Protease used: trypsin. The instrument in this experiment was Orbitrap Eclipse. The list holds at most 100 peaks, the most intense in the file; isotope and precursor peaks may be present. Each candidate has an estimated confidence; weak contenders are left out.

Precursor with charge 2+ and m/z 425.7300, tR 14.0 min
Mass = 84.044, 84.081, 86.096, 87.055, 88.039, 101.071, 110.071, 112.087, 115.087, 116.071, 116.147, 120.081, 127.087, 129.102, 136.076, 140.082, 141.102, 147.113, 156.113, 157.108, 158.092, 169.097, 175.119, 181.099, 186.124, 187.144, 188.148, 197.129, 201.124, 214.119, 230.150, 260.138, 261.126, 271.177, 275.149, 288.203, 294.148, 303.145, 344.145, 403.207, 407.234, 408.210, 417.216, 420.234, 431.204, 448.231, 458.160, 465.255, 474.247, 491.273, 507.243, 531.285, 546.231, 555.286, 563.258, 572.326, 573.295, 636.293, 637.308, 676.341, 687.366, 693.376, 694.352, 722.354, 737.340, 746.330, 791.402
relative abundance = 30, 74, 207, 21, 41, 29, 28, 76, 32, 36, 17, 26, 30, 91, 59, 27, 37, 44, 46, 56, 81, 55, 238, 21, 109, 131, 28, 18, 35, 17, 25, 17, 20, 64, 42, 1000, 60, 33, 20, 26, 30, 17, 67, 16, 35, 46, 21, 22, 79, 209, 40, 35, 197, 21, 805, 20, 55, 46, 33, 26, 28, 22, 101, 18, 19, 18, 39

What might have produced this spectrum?
RYGADLR (very strong)

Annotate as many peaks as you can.
mz,ion
86.096,L/I immonium
88.039,D immonium
112.087,R-NH3 immonium
136.076,Y immonium
157.108,y1-H2O
158.092,y1-NH3
175.119,y1
271.177,y2-NH3
288.203,y2
303.145,b2-NH3
417.216,precursor-NH3 2+
420.234,a4
431.204,b4-NH3
448.231,b4
531.285,y5
546.231,b5-NH3
563.258,b5
676.341,b6
694.352,y6

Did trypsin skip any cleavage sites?
1 left uncut: after R1.

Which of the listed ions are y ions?
y1, y2, y5 and y6.

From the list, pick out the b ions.
b4, b5 and b6.